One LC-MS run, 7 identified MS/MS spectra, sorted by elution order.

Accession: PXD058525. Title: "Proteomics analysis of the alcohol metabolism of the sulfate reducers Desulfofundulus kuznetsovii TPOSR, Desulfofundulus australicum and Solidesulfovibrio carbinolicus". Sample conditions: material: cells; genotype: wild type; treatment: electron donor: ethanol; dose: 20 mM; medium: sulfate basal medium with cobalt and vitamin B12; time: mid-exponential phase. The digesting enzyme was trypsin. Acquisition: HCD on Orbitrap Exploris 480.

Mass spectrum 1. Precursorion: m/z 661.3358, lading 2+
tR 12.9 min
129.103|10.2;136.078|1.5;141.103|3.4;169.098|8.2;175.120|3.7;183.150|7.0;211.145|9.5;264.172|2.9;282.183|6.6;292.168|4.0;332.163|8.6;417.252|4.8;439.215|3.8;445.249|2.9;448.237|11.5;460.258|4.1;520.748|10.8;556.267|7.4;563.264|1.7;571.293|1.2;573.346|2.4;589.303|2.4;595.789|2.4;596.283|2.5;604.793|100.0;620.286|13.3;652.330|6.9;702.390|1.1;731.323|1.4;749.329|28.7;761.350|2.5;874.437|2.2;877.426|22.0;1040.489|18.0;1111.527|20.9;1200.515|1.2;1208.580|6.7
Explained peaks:
m/z 175.120: y1 +R
m/z 448.237: y4 +AMA
m/z 563.264: y5 +D
m/z 620.286: y6 +G
m/z 749.329: y7 +E
m/z 877.426: y8 +K
m/z 439.215: y8(2+)
m/z 1040.489: y9 +Y
m/z 520.748: y9(2+)
m/z 1111.527: y10 +A
m/z 556.267: y10(2+)
m/z 1208.580: y11 +P
m/z 604.793: y11(2+)
m/z 211.145: b2 +IP
m/z 282.183: b3 +A
m/z 445.249: b4 +Y
m/z 573.346: b5 +K
m/z 702.390: b6 +E
m/z 874.437: b8 +GD
m/z 731.323: y7-H2O
m/z 595.789: y11-H2O(2+)
m/z 596.283: y11-NH3(2+)
m/z 264.172: b3-H2O
m/z 183.150: a2
m/z 417.252: a4
m/z 652.330: p-H2O(2+)
m/z 141.103: PA-CO internal
m/z 169.098: PA internal
m/z 292.168: YK internal
m/z 332.163: PAY internal
m/z 460.258: PAYK internal
m/z 589.303: PAYKE internal
m/z 136.078: imm. Y
Ranking:
1) IPAYKEGDAMAR: high

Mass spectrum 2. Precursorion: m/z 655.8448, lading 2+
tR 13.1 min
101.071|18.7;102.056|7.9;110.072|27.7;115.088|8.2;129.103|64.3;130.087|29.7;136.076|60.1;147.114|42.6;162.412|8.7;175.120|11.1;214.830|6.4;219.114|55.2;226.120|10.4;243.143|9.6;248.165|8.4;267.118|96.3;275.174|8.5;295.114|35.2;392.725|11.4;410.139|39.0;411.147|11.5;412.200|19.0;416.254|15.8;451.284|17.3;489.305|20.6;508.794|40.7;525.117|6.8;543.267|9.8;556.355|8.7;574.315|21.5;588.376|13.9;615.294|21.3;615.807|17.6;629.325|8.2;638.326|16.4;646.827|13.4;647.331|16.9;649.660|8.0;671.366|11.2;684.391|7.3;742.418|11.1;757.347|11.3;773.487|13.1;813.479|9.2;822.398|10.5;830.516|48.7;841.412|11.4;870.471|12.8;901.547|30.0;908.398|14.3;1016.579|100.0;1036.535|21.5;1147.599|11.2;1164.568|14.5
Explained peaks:
m/z 147.114: y1 +K
m/z 275.174: y2 +Q
m/z 489.305: y4 +TL
m/z 588.376: y5 +V
m/z 773.487: y7 +GK
m/z 830.516: y8 +G
m/z 901.547: y9 +A
m/z 451.284: y9(2+)
m/z 1016.579: y10 +D
m/z 508.794: y10(2+)
m/z 574.315: y11(2+) +M
m/z 295.114: b2 +YM
m/z 410.139: b3 +D
m/z 822.398: b8
m/z 1036.535: b10 +TL
m/z 1164.568: b11 +Q
m/z 129.103: y1-H2O
m/z 130.087: y1-NH3
m/z 813.479: y8-NH3
m/z 267.118: a2
m/z 647.331: p-NH3(2+)
m/z 101.071: imm. Q
m/z 136.076: imm. Y
Ranking:
1) YMDAGGKVTLQK: high

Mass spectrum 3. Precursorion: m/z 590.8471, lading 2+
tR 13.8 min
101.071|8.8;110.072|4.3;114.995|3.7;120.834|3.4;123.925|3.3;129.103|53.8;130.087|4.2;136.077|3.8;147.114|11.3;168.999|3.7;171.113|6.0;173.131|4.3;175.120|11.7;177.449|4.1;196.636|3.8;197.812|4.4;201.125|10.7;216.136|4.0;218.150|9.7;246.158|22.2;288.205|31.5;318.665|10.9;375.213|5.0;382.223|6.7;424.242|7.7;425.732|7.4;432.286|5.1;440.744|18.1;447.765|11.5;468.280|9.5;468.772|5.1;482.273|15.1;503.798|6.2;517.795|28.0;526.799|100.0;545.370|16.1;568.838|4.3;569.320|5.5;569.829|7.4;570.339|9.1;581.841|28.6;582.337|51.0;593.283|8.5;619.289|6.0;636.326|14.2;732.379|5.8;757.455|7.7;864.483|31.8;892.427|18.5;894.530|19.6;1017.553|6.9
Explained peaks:
m/z 147.114: y1 +K
m/z 218.150: y2 +A
m/z 432.286: y4 +TL
m/z 545.370: y5 +I
m/z 757.455: y7 +PD
m/z 424.242: b3 +[Gln->pyro-Glu]-QRR
m/z 636.326: b5 +PD
m/z 318.665: b5(2+)
m/z 375.213: b6(2+) +I
m/z 425.732: b7(2+) +T
m/z 482.273: b8(2+) +L
m/z 517.795: b9(2+) +A
m/z 129.103: y1-H2O
m/z 130.087: y1-NH3
m/z 201.125: y2-NH3
m/z 619.289: b5-NH3
m/z 732.379: b6-NH3
m/z 1017.553: b9-NH3
m/z 581.841: p-H2O(2+)
m/z 582.337: p-NH3(2+)
m/z 101.071: imm. Q
Ranking:
1) [Gln->pyro-Glu]-QRRPDITLAK: high

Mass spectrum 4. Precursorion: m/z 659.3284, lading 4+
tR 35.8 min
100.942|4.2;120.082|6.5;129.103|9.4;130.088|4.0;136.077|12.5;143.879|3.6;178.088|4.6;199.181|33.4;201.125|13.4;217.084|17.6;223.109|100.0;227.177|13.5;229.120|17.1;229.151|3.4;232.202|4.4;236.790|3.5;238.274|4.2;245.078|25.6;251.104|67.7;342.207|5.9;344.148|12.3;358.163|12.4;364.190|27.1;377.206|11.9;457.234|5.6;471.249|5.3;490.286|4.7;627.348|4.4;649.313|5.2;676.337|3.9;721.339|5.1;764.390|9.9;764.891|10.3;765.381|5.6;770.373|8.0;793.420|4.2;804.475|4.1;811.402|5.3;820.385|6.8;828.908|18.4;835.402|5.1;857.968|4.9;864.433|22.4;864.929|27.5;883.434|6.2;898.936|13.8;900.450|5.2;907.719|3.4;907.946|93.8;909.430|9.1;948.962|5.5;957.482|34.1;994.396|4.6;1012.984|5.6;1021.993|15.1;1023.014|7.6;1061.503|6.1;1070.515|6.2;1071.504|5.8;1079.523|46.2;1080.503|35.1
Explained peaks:
m/z 377.206: y3 +TEK
m/z 490.286: y4 +L
m/z 627.348: y5 +H
m/z 764.390: y12(2+)
m/z 828.908: y13(2+) +E
m/z 864.433: y14(2+) +A
m/z 907.946: y15(2+) +S
m/z 957.482: y16(2+) +V
m/z 1021.993: y17(2+) +E
m/z 1079.523: y18(2+) +D
m/z 251.104: b2 +SY
m/z 364.190: b3 +L
m/z 721.339: b6 +IDE
m/z 129.103: y1-H2O
m/z 130.088: y1-NH3
m/z 820.385: y13-NH3(2+)
m/z 898.936: y15-H2O(2+)
m/z 948.962: y16-NH3(2+)
m/z 1012.984: y17-H2O(2+)
m/z 1070.515: y18-H2O(2+)
m/z 223.109: a2
m/z 199.181: LI-CO internal
m/z 201.125: ID-CO internal
m/z 217.084: DE-CO internal
m/z 227.177: LI internal
m/z 229.120: ID internal
m/z 245.078: DE internal
m/z 342.207: LID internal
m/z 344.148: DEV internal
m/z 358.163: IDE internal
m/z 457.234: IDEV internal
m/z 471.249: LIDE internal
m/z 136.077: imm. Y
m/z 764.891: y12(2+)+i
m/z 864.929: y14(2+)+i
Ranking:
1) SYLIDEVSAENMERIEQHLTEK: high

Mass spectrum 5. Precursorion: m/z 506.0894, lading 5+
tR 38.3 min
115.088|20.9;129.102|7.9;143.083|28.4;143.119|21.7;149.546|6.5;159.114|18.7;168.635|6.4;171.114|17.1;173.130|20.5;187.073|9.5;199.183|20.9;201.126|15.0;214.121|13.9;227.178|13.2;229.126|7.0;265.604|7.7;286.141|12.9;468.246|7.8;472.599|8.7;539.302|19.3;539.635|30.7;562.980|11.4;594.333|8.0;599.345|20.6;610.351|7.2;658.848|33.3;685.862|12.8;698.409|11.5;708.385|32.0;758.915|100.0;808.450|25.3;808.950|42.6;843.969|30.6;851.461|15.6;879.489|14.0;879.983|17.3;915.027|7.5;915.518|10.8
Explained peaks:
m/z 851.461: y8
m/z 594.333: y11(2+) +AHK
m/z 658.848: y12(2+) +E
m/z 708.385: y13(2+) +V
m/z 472.599: y13(3+)
m/z 758.915: y14(2+) +T
m/z 808.450: y15(2+) +V
m/z 539.302: y15(3+)
m/z 843.969: y16(2+) +A
m/z 562.980: y16(3+)
m/z 879.489: y17(2+) +A
m/z 227.178: b2 +IL
m/z 599.345: b6
m/z 698.409: b7 +V
m/z 129.102: y1-H2O
m/z 199.183: a2
m/z 115.088: AA-CO internal
m/z 143.083: AA internal
m/z 143.119: VA-CO internal
m/z 171.114: VA internal
m/z 173.130: LS-CO internal
m/z 187.073: GE internal
m/z 201.126: LS internal
m/z 214.121: AAA internal
m/z 286.141: VGE internal
m/z 539.635: y15(3+)+i
m/z 808.950: y15(2+)+i
m/z 879.983: y17(2+)+i
Ranking:
1) ILSVGEVAAAVTVEAHKFSAKAAEK: fairly high

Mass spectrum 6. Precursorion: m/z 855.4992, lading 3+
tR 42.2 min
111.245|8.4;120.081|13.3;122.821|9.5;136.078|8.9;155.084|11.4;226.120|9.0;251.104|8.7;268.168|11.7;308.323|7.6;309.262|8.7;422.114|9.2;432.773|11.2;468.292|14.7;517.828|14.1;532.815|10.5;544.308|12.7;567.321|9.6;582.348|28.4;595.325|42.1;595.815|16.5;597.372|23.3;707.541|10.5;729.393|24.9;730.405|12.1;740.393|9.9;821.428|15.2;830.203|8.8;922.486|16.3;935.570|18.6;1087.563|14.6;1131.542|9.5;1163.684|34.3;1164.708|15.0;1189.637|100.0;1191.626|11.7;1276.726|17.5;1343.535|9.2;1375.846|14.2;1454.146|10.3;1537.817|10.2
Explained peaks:
m/z 821.428: y8
m/z 922.486: y9 +T
m/z 1189.637: y12 +PGI
m/z 595.325: y12(2+)
m/z 597.372: b5
m/z 432.773: b8(2+) +PGL
m/z 935.570: b9 +A
m/z 468.292: b9(2+)
m/z 517.828: b10(2+) +V
m/z 1163.684: b11 +E
m/z 582.348: b11(2+)
m/z 1375.846: b13 +IV
m/z 155.084: PG internal
m/z 268.168: PGL internal
m/z 567.321: PGLAVE internal
m/z 120.081: imm. F
Ranking:
1) LRDLVPGLAVEIVPGITSFQAAAAR: fairly high

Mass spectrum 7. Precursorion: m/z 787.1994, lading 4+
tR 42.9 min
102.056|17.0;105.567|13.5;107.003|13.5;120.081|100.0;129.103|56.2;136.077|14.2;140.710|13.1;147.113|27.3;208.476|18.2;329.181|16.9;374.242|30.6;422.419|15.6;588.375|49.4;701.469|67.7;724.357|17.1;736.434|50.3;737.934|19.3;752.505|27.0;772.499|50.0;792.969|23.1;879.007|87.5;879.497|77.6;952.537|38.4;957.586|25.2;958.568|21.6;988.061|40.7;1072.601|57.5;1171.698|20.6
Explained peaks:
m/z 147.113: y1 +K
m/z 374.242: y3 +NL
m/z 588.375: y5 +TI
m/z 701.469: y6 +L
m/z 772.499: y7 +A
m/z 957.586: y9 +GQ
m/z 1072.601: y10 +D
m/z 1171.698: y11 +V
m/z 752.505: b8
m/z 736.434: b14(2+)
m/z 792.969: b15(2+) +I
m/z 879.007: b17(2+) +GD
m/z 952.537: b18(2+) +F
m/z 988.061: b19(2+) +A
m/z 129.103: y1-H2O
m/z 102.056: imm. E
m/z 120.081: imm. F
m/z 136.077: imm. Y
Ranking:
1) LKAAIAAILKEEGYIGDFAVDGQALTINLK: fairly high